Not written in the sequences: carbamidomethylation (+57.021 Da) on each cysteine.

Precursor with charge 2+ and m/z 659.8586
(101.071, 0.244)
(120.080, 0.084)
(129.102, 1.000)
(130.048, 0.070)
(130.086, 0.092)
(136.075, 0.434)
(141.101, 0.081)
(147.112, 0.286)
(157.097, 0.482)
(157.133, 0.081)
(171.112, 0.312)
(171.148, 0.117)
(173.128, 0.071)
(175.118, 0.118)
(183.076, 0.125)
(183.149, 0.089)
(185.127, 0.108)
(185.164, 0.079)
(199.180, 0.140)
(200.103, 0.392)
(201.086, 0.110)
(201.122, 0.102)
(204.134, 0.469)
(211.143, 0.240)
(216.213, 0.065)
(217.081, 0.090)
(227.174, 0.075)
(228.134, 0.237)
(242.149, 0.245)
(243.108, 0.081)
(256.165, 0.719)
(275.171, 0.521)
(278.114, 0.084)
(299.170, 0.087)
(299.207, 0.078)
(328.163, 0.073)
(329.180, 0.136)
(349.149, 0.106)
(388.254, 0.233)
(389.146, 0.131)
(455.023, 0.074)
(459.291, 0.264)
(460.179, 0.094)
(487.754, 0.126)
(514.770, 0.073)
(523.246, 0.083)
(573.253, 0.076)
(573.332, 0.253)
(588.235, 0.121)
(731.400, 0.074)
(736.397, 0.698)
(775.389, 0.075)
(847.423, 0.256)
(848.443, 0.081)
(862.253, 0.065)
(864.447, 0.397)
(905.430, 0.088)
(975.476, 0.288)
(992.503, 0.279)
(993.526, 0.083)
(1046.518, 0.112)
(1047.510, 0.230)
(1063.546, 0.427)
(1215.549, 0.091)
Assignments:
mz,ion
101.071,immonium Q
129.102,a2
130.086,y1-NH3
136.075,immonium Y
147.112,y1
157.097,b2
157.133,AL-CO internal
171.112,VA internal
185.127,AL internal
200.103,AQ internal
204.134,y2
228.134,GVA internal
242.149,LAG internal
256.165,b3
275.171,y3
278.114,YN internal
299.170,VAQ internal
349.149,YNA internal
388.254,y4
459.291,y5
573.332,y6
736.397,y7
847.423,y8-NH3
864.447,y8
975.476,y9-NH3
992.503,y9
1046.518,y10-NH3
1063.546,y10
Candidate peptides:
* VGVAQQYNALAGK - 99%
Mods: none
Share of listed intensity explained: 72%
Residues whose order the peaks leave open: V1-G2

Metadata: Proteins were cut into peptides with trypsin. The experiment used Q Exactive as its mass spectrometer.